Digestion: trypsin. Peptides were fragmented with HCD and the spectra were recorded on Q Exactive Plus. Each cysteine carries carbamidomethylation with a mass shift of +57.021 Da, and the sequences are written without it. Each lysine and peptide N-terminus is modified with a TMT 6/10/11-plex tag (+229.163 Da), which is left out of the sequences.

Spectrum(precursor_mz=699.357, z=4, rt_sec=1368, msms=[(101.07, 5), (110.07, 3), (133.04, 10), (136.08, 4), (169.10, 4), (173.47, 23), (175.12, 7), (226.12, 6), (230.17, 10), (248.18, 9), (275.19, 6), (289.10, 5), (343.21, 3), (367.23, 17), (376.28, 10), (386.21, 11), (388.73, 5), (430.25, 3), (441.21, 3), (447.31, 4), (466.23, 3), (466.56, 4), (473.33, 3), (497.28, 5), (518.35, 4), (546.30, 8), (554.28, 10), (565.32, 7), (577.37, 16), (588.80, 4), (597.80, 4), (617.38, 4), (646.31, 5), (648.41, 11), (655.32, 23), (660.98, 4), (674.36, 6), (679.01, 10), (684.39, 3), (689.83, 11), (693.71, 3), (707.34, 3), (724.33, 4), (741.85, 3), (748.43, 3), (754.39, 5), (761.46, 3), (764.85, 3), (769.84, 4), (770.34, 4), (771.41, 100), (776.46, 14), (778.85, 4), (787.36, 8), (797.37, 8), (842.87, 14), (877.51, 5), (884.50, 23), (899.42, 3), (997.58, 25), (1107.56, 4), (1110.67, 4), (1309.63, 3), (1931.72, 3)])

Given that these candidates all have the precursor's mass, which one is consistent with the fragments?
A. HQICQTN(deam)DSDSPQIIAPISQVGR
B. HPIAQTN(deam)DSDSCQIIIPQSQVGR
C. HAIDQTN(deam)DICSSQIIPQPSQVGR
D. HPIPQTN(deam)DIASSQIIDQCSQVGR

Answer: B (HPIAQTN(deam)DSDSCQIIIPQSQVGR). The number of matched b and y ions is 3 for A, 22 for B, 5 for C and 4 for D.

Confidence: 95%
Assigned peaks:
  771.41 y7
  997.58 y9
  655.32 b10 2+
  884.50 y8
  367.23 b1
  577.37 b3
  776.46 b5
  842.87 b13 2+
  386.21 y7 2+
  648.41 b4
  689.83 b11-H2O 2+
  230.17 tag ion
  554.28 b8 2+
  133.04 imm C(cam)
  546.30 y5
  175.12 y1
  226.12 int PQ
  674.36 y6
  877.51 b6
  646.31 b10-H2O 2+
  388.73 b5 2+
  754.39 y7-NH3
  289.10 int CQ
  101.07 imm Q
  597.80 b9 2+
  1110.67 y10
  778.85 b12 2+
  1107.56 b8
  770.34 b12-NH3 2+
  588.80 b9-H2O 2+
  769.84 b12-H2O 2+
  110.07 imm H
  430.25 b6-H2O 2+
  899.42 b14 2+
  441.21 int PQSQ
  1309.63 b10